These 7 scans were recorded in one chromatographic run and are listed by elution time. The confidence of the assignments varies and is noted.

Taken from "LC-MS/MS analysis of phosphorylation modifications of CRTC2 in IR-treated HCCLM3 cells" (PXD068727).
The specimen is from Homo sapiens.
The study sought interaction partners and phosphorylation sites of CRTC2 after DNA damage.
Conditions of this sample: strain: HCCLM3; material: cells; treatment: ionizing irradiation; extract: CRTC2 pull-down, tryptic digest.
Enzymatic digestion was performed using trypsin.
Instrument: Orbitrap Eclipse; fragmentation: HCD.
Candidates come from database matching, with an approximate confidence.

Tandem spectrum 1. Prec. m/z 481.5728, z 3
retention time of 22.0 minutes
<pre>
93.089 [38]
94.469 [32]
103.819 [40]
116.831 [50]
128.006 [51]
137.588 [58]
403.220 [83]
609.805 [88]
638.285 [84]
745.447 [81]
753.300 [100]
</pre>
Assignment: SHRVPLDVAC(cys)AR
Conf.: 0.35
Measured neutral mass: 1441.697 Da
Annotated peaks: b7 2+ = 403.22, y10 2+ = 609.81, y5 = 638.29, y6 = 753.30

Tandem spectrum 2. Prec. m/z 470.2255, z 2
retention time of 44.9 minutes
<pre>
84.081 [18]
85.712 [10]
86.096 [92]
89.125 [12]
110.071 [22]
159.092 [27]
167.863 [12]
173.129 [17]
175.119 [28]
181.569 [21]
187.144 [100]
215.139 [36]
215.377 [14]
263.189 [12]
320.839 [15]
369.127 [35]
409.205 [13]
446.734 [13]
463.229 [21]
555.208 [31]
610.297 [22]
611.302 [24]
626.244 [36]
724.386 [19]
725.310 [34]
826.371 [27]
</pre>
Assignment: ITVAWC(cys)K
Conf.: 0.90
Error: +1.1 ppm | Backbone bonds with an ion: 5 of 6 | Protein: DNA topoisomerase 1 (TOP1, P11387) | Protein positions: 728-734 | Protein's organism: Homo sapiens | Measured neutral mass: 938.436 Da | Residues the ladder does not order: C6-K7
Annotated peaks: Imm-K-NH3 = 84.08, Imm-L/I = 86.10, Imm-W = 159.09, a2 = 187.14, b2 = 215.14, y2 = 369.13, y3 = 555.21, y4 = 626.24, y5 = 725.31, y6 = 826.37

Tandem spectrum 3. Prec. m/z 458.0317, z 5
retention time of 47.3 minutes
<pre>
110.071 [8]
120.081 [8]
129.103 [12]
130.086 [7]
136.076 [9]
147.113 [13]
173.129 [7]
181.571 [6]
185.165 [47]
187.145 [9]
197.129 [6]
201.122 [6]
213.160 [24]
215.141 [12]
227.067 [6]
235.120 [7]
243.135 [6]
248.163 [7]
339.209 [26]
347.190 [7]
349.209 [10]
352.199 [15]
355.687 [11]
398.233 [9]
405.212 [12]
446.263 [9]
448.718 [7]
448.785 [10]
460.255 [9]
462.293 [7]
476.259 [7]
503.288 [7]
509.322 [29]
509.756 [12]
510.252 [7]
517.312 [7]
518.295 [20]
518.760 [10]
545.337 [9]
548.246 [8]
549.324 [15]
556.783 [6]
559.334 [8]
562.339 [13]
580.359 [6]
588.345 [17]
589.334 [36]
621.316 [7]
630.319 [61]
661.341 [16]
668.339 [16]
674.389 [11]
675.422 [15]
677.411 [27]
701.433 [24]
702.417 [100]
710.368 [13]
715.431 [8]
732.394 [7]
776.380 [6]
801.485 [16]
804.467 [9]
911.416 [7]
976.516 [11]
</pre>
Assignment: TLHPLLEDGC(cam)IEDDPAPHKK as its M+1 isotope
Conf.: 0.99
Backbone bonds with an ion: 12 of 19 | Protein: E3 ubiquitin-protein ligase RNF213 (RNF213, Q63HN8) | Protein positions: 2859-2878 | Protein's organism: Homo sapiens | Measured neutral mass: 2285.122 Da (M+1 peak) | Residues the ladder does not order: T1-L2, P4-L5, C10-I11, E12-D14, P17-K19
Annotated peaks: Imm-H = 110.07, y1-H2O = 129.10, y1-NH3 = 130.09, y1 = 147.11, a2 = 187.15, b2-H2O = 197.13, b2 = 215.14, y6 2+ = 339.21, b3 = 352.20, b8 2+ = 460.26, y4 = 509.32, y9-H2O 2+ = 509.76, y9-NH3 2+ = 510.25, y9 2+ = 518.76, b5 = 562.34, y5 = 580.36, b6 = 675.42, y6 = 677.41, b7 = 804.47, b9 = 976.52

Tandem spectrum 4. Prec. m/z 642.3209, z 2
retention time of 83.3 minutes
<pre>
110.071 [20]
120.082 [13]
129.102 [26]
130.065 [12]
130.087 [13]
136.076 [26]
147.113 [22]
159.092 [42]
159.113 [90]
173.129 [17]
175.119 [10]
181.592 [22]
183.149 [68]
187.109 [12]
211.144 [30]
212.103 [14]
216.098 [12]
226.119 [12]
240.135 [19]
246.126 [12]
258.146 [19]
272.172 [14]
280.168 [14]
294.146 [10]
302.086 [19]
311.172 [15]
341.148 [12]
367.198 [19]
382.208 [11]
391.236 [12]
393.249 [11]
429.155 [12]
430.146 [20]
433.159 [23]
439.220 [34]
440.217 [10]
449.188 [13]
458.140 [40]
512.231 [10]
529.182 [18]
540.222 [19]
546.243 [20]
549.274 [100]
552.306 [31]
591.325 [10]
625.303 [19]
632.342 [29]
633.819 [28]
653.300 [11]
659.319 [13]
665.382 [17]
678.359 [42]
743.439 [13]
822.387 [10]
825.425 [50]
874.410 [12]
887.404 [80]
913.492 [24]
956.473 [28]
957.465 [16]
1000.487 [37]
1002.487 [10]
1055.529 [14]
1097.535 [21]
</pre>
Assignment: SVPLC(cys)ILYEK
Conf.: 0.90
Error: -2.2 ppm | Backbone bonds with an ion: 6 of 9 | Protein: Protein-glutamine gamma-glutamyltransferase 2 (TGM2, P21980) | Protein positions: 541-550 | Protein's organism: Homo sapiens | Measured neutral mass: 1282.627 Da | Residues the ladder does not order: S1-V2, C5-I6, Y8-E9
Annotated peaks: y1-H2O = 129.10, y1-NH3 = 130.09, Imm-Y = 136.08, y1 = 147.11, a2 = 159.11, b2 = 187.11, y2-H2O = 258.15, int PLC(cys) = 433.16, y3 = 439.22, int LC(cys)I = 449.19, int PLC(cys)I = 546.24, y8 2+ = 549.27, y4 = 552.31, int PLC(cys)ILY = 822.39, y6 = 887.40, y7 = 1000.49, y8 = 1097.54

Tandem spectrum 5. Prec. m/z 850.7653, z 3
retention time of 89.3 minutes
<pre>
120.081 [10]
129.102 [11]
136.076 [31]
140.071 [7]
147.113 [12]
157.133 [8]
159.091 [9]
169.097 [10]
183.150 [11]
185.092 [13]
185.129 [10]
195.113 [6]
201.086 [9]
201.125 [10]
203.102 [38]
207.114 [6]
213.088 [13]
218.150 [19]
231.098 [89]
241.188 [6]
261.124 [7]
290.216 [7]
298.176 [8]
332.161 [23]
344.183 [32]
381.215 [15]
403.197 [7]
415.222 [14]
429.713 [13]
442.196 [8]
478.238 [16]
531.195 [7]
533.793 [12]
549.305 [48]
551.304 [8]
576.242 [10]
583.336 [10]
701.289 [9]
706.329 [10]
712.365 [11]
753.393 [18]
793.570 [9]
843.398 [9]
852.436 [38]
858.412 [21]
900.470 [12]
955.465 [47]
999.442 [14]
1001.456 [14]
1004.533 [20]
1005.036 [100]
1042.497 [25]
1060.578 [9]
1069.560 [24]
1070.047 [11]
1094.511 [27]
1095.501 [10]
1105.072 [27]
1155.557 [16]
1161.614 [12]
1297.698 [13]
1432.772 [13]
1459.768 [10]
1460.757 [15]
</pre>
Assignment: no reliable match
Measured neutral mass: 2549.274 Da

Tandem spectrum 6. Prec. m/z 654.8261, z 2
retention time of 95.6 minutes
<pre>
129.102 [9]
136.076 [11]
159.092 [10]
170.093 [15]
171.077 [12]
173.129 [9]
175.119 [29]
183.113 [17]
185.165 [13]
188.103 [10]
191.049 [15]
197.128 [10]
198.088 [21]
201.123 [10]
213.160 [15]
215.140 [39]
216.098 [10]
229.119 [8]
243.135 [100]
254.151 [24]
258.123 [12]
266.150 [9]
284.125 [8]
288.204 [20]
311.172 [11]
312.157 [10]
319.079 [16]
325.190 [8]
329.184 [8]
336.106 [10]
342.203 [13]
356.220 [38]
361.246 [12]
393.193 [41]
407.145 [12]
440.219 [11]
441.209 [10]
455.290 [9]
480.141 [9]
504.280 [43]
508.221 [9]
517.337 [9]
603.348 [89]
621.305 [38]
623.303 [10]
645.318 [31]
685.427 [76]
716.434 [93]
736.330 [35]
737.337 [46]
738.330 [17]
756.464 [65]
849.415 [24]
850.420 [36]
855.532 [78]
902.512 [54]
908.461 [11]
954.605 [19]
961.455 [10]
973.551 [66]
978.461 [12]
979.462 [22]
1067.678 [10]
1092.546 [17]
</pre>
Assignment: LC(cys)AWLVSELR
Conf.: 0.90
Error: +0.8 ppm | Backbone bonds with an ion: 7 of 9 | Protein: Protein FAM98A (FAM98A, Q8NCA5) | Protein positions: 45-54 | Protein's organism: Homo sapiens | Measured neutral mass: 1307.638 Da | Residues the ladder does not order: L1-C2, S7-E8
Annotated peaks: Imm-W = 159.09, y1 = 175.12, y2 = 288.20, b2 = 336.11, b3 = 407.15, int C(cys)AW = 480.14, y4 = 504.28, y5 = 603.35, y6 = 716.43, y7 = 902.51, y8 = 973.55

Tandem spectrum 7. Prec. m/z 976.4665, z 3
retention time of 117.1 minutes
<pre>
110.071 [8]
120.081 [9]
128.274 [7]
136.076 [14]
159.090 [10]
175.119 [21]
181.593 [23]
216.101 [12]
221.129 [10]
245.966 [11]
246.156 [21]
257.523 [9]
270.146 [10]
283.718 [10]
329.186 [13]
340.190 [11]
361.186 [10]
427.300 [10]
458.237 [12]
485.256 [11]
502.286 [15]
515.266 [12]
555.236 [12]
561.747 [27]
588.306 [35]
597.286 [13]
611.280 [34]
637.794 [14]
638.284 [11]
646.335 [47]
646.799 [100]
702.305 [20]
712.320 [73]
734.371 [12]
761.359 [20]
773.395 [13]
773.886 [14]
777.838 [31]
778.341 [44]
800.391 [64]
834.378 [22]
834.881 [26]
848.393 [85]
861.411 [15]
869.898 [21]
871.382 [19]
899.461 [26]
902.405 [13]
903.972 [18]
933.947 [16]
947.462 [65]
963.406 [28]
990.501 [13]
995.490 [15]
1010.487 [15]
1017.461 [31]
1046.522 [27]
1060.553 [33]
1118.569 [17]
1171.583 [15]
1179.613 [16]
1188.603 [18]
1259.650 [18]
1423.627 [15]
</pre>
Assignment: TDHSTTIDHNVAMMLAQLVSDGSPMVR as its M+1 isotope
Conf.: 0.99
Backbone bonds with an ion: 15 of 26 | Protein: Regulatory-associated protein of mTOR (RPTOR, Q8N122) | Protein positions: 634-660 | Protein's organism: Homo sapiens | Measured neutral mass: 2926.378 Da (M+1 peak) | Residues the ladder does not order: T1-D8, H9-N10, G22-S23, P24-V26
Annotated peaks: Imm-H = 110.07, y1 = 175.12, y4-NH3 = 485.26, y4 = 502.29, b10 2+ = 561.75, b11 2+ = 611.28, b12-H2O 2+ = 637.79, b12-NH3 2+ = 638.28, y6 = 646.34, b12 2+ = 646.80, b13 2+ = 712.32, y7 = 761.36, b14 2+ = 777.84, b14 2+ 13C = 778.34, b15 2+ = 834.38, b15 2+ 13C = 834.88, y8 = 848.39, b16 2+ = 869.90, b8 = 871.38, y9 = 947.46, y10 = 1060.55, y11-NH3 = 1171.58, y11 = 1188.60, y12 = 1259.65, b13 = 1423.63